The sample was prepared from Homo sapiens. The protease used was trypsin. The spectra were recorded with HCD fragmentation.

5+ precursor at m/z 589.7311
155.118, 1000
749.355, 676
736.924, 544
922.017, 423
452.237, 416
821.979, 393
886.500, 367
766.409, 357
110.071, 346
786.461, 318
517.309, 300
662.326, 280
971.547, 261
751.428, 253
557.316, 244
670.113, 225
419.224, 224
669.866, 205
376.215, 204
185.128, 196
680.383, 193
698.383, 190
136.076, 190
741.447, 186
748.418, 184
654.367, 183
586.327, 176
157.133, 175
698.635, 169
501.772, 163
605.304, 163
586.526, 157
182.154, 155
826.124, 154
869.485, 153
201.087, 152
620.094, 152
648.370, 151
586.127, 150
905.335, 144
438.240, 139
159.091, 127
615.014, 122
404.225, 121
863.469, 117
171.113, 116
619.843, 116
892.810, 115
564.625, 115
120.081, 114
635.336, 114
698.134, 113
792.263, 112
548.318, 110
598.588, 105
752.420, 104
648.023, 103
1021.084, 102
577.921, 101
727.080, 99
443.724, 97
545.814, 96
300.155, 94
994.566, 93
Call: [Acetyl]-LLAESPNHVVAEAVIQRPNIPHLQTR (highly likely, 90%)
Elemental formula: C130H214N40O38 | From protein: Prolyl 4-hydroxylase subunit alpha-3 (P4HA3, Q7Z4N8) | Organism: Homo sapiens | Observed mass: 2943.619 Da | Residues whose order the peaks leave open: L1-L2, A3-E4, S5-H8, Q16-I20, Q24-R26
Explained peaks: {"y12^2+": 736.924, "y16^2+": 922.017, "y14^2+": 821.979, "y15^2+": 886.500, "H immonium": 110.071, "y13^2+": 786.461, "y4": 517.309, "y17^2+": 971.547, "y6": 751.428, "y6^2+": 376.215, "y11^2+": 680.383, "y5": 654.367, "parent-NH3^5+": 586.327, "parent-NH3^5+ isotope": 586.526, "y22^3+": 826.124, "parent-H2O^5+": 586.127, "y16^3+": 615.014, "y3": 404.225, "y24^3+": 892.810, "b6-H2O": 635.336, "y14^3+": 548.318, "y18^2+": 1021.084, "b8-H2O^2+": 443.724, "int(VAE)": 300.155}